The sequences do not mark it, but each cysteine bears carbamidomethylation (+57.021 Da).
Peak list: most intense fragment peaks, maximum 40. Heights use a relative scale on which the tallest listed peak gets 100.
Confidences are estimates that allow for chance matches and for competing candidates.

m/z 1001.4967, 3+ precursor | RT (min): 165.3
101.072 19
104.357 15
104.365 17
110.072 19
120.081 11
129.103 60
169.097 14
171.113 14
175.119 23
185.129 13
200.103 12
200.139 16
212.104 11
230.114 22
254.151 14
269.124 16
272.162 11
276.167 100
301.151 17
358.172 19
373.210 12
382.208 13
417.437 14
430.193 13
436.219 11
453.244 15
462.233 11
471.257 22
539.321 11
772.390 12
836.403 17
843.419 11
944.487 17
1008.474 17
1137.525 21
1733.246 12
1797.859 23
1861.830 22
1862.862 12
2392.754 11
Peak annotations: 175.119 [y1]; 276.167 [y2]; 462.233 [y4]; 836.403 [y7]; 1008.474 [y9]; 1137.525 [y10]; 1861.830 [y17]; 171.113 [b2]; 272.162 [b3]; 471.257 [b5]; 944.487 [y9-CH4SO]; 1797.859 [y17-CH4SO]; 254.151 [b3-H2O]; 382.208 [b4-H2O]; 453.244 [b5-H2O]; 169.097 [internal PA]; 185.129 [internal AL]; 200.103 [internal QA]; 200.139 [internal AK]; 212.104 [internal TQ-H2O]; 230.114 [internal TQ]; 301.151 [internal TQA]; 358.172 [internal GTQA]; 101.072 [immonium Q]
Best candidate: LGTQALGAETAKPALNDDVETANM(+15.99)LADTR
P(correct): 90%
Molecular formula: C124H208N36O48S; Share of listed intensity explained: 65%; Backbone bonds with an ion: 10 of 28; Protein's organism: Bordetella bronchiseptica; Observed mass: 3001.468 Da; Order not fixed by the main ion series: L1-G2, Q4-A5, L6-K12, P13-V19, T21-A22, N23-L25, A26-D27

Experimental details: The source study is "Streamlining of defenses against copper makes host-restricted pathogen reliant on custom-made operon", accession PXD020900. Source species: Bordetella bronchiseptica. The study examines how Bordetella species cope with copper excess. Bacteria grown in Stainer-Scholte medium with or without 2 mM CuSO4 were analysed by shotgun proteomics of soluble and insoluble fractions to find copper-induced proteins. Protein digestion was performed with trypsin. Mass spectrometer: Q Exactive.